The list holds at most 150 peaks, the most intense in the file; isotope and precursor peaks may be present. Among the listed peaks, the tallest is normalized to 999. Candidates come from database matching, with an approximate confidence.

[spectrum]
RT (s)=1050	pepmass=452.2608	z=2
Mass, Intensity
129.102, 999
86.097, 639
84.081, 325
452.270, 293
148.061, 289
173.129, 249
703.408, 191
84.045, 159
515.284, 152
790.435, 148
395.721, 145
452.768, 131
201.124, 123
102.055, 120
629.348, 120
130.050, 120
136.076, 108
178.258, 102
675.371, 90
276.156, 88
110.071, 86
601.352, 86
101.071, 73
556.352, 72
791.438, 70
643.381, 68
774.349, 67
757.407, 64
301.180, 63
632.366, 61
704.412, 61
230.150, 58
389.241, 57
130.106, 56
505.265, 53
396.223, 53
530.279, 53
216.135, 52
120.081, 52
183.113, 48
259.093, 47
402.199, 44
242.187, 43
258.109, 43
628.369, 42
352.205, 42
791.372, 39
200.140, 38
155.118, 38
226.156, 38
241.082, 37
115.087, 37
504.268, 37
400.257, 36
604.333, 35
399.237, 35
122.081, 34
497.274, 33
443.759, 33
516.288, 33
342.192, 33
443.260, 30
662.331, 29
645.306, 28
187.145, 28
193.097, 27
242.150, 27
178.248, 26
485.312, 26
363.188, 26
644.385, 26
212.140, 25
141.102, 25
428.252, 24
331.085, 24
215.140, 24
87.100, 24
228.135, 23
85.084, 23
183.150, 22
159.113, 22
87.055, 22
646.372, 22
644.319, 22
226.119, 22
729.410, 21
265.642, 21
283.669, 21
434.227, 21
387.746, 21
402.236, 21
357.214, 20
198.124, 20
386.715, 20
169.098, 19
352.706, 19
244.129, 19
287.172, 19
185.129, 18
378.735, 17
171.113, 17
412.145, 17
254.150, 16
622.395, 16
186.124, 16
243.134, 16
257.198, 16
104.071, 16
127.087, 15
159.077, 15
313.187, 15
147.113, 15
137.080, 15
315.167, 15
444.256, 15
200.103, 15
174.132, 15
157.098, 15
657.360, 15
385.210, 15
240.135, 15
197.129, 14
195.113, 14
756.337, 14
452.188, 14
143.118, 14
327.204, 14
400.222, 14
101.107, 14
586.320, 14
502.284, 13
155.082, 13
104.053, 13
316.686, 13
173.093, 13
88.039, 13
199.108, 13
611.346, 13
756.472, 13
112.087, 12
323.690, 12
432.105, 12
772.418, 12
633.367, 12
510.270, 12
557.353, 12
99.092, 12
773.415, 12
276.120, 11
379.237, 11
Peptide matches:
1. LSAKDLKE 0.99
Molecular formula: C39H70N10O14
Intensity explained: 46%
Bonds covered: 7 of 7
Species: Homo sapiens
Neutral mass: 902.507 Da
Residues whose order the peaks leave open: none
Ions assigned: imm(E-H2O) 84.045, imm(K-NH3) 84.081, imm(K-NH3) isotope 85.084, imm(L/I) 86.097, imm(L/I) isotope 87.100, imm(D) 88.039, imm(K) 101.107, imm(E) 102.055, y1-H2O+ 130.050, y1+ 148.061, a2+ 173.129, a2+ isotope 174.132, b2-H2O+ 183.113, b2+ 201.124, b3-H2O+ 254.150, y2+ 276.156, int(SAK) 287.172, int(AKD) 315.167, y5++ 316.686, y6++ 352.205, y6++ isotope 352.706, int(KDL) 357.214, b7++ 378.735, b7++ isotope 379.237, y7-H2O++ 386.715, y3+ 389.241, y7++ 395.721, y7++ isotope 396.223, b4+ 400.257, int(SAKD) 402.199, int(AKDL) 428.252, p-H2O++ 443.260, p-H2O++ isotope 443.759, int(KDLK) 485.312, b5-H2O+ 497.274, y4+ 504.268, b5+ 515.284, b5+ isotope 516.288, b6-NH3+ 611.346, b6+ 628.369, y5+ 632.366, y5+ isotope 633.367, y6+ 703.408, y6+ isotope 704.412, b7+ 756.472, y7-H2O+ 772.418, y7-H2O+ isotope 773.415, y7+ 790.435, y7+ isotope 791.438

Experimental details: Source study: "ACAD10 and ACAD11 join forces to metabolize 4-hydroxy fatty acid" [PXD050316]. The sample analysed here came from Homo sapiens. The sample: material: cell lysate affinity pull-down; extract: anti-HA pull-down. The proteins underwent Glu-C digestion. Spectra from Orbitrap Fusion Lumos, fragmentation method HCD.